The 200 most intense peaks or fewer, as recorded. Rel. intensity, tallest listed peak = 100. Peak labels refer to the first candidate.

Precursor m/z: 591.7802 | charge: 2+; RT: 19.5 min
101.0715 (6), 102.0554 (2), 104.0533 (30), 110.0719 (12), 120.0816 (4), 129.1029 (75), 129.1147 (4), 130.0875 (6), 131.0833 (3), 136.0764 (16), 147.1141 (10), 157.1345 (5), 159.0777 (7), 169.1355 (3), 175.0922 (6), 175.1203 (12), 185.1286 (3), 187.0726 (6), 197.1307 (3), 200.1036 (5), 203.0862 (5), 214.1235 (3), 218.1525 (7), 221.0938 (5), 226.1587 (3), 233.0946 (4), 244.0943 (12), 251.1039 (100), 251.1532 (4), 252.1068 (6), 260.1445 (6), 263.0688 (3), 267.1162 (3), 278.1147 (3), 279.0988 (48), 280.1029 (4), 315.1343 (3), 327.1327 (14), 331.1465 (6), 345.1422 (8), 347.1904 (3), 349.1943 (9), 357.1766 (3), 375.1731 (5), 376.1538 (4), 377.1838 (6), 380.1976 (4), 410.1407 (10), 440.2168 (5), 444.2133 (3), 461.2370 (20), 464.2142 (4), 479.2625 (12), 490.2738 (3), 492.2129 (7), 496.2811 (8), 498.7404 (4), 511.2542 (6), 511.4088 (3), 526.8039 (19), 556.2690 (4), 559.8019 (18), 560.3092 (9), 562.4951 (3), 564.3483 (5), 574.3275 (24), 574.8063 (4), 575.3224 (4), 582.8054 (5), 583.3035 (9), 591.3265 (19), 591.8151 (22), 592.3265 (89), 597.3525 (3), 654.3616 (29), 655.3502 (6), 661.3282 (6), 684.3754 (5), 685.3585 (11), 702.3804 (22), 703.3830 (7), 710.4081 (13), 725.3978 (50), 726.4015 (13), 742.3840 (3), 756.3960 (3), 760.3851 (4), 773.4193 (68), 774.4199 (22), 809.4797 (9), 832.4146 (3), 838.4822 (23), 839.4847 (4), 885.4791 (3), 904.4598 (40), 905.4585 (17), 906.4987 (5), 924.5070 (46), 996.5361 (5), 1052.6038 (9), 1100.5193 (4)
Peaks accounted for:
147.1141,y1
218.1525,y2
347.1904,y3
461.2370,y4
574.3275,y5
702.3804,y6
773.4193,y7
904.4598,y8
279.0988,b2
410.1407,b3
129.1029,y1-18
130.0875,y1-17
444.2133,y4-17
684.3754,y6-18
685.3585,y6-17
756.3960,y7-17
251.1039,a2
175.0922,int(MA-28)
200.1036,int(AQ)
203.0862,int(MA)
244.0943,int(NE)
315.1343,int(NEA)
331.1465,int(MAQ)
357.1766,int(INE)
101.0715,immonium Q
102.0554,immonium E
104.0533,immonium M
136.0764,immonium Y
252.1068,a2+i
280.1029,b2+i
703.3830,y6+i
774.4199,y7+i
905.4585,y8+i
Putative peptide: DYMAQINEAK
P(correct): 0.99
Modifications: none
Formula: C50H79N13O18S
Calculated mass: 1181.5387 Da
Backbone bonds with an ion: 8 of 9
Protein match: Purine nucleoside phosphorylase (DEACI_2543, A0A8S0W8U4)
Residues: 9-18
Precursor neutral mass: 1181.546 Da

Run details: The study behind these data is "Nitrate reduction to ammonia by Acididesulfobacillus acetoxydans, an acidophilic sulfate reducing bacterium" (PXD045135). The biological source of the sample is Acididesulfobacillus acetoxydans. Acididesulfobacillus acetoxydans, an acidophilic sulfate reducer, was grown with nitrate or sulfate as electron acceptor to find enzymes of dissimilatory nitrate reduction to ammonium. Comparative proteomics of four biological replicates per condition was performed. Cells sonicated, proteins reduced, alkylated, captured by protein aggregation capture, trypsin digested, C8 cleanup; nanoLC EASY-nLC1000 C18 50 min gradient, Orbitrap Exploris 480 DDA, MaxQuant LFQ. Protein digestion was performed with trypsin. Tandem mass spectra were obtained on Orbitrap Exploris 480 by means of HCD fragmentation.